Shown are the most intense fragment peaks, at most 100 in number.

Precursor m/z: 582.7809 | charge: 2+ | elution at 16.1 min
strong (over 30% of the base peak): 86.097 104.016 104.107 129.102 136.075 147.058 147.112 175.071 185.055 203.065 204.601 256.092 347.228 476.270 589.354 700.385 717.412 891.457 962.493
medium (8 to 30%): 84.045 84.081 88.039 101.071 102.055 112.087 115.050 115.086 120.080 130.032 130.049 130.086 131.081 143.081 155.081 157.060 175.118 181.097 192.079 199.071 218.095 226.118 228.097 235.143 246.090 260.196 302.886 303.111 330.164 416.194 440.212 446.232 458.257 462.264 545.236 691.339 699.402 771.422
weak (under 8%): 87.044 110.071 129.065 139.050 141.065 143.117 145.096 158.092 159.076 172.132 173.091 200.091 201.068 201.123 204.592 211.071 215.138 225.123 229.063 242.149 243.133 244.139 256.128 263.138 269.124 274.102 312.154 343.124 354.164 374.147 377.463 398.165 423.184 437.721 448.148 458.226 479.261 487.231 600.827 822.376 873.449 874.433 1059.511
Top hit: DSAC[+71.0371]QLESLK
Assignment confidence: strong, 90%
Chemical formula: C47H81N13O19S; Calculated mass: 1163.5492 Da; Intensity explained: 60%; Bonds covered: 8 of 9; Source protein: Ribonuclease inhibitor (Rnh1, Q91VI7); Stretches of unproven order: D1-S2
Ions assigned: imm L/I at 86.10; b2-H2O at 185.06; y7 at 891.46; a2 at 175.07; y3 at 347.23; y5 at 589.35; y6 at 717.41; y1 at 147.11; b3-H2O at 256.09; b2 at 203.07; y4 at 476.27; y6-NH3 at 700.39; y1-H2O at 129.10; y8 at 962.49; y1-NH3 at 130.09; imm K-NH3 at 84.08; internal C[+71.0371]Q at 303.11; y7(2+) at 446.23; internal AC[+71.0371]-CO at 218.10; a1 at 88.04; y2 at 260.20; y4-H2O at 458.26; y6-H2O at 699.40; internal SA-CO at 131.08; imm E-H2O at 84.05; internal C[+71.0371]QLE at 545.24; imm Q at 101.07; internal AC[+71.0371] at 246.09; internal C[+71.0371]QL at 416.19; imm E at 102.06; internal LES at 330.16; internal LE at 243.13; b4 at 448.15; internal QL at 242.15; internal LES-H2O at 312.15; internal SA at 159.08; internal AC[+71.0371]Q at 374.15; internal SA-H2O at 141.07; internal QLES at 458.23; internal LE-H2O at 225.12; internal SL at 201.12; internal AC[+71.0371]QL at 487.23; y7-NH3 at 874.43; y7-NH3(2+) at 437.72; internal LE-CO at 215.14; y7-H2O at 873.45; b3 at 274.10

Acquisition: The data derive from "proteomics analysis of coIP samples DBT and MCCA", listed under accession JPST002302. This sample is of Mus musculus origin. The sample: treatment: anti-DBT antibody pull-down. The protein sample was treated with trypsin for digestion. The measurements used Q Exactive as the mass spectrometer and HCD for fragmentation.